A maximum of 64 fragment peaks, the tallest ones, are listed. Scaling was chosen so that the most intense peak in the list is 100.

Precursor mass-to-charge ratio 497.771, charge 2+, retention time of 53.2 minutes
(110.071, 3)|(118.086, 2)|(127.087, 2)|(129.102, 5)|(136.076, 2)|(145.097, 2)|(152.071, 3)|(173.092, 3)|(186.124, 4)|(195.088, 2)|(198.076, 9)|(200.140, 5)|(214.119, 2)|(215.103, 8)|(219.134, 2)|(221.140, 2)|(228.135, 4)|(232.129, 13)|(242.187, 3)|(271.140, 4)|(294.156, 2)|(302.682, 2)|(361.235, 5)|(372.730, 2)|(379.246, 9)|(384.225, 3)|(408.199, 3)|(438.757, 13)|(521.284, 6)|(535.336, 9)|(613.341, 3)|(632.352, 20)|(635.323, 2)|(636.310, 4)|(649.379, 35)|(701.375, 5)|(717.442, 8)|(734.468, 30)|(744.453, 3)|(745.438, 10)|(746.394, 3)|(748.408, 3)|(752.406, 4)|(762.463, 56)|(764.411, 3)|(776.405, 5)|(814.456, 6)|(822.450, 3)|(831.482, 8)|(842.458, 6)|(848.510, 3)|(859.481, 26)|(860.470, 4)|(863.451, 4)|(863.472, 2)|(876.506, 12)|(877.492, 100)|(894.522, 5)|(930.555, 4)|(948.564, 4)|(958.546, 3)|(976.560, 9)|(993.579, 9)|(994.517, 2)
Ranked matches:
1) TAIRGNYSL 0.90
Modifications: none
Elemental formula: C43H71N13O14
Explained intensity: 4%
Bond coverage: 3 of 8
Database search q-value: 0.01
Protein match: Retinoblastoma-like protein 1 (RBL1, P28749)
Residues: 43-51
Neutral mass: 993.527 Da
Annotated peaks:
y2: 219.134
y7: 822.450
b2: 173.092
b6: 613.341
b7: 776.405
a2: 145.097
a7: 748.408
immonium Y: 136.076

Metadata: Sample from Homo sapiens. Conditions of this sample: material: primary tumor tissue (rectum); clinical group: rectum adenocarcinoma; extract: HLA class I peptides (W6/32 immunoprecipitation). Which protease was used? None; the peptides were measured undigested. For these measurements the instrument was Orbitrap Ascend.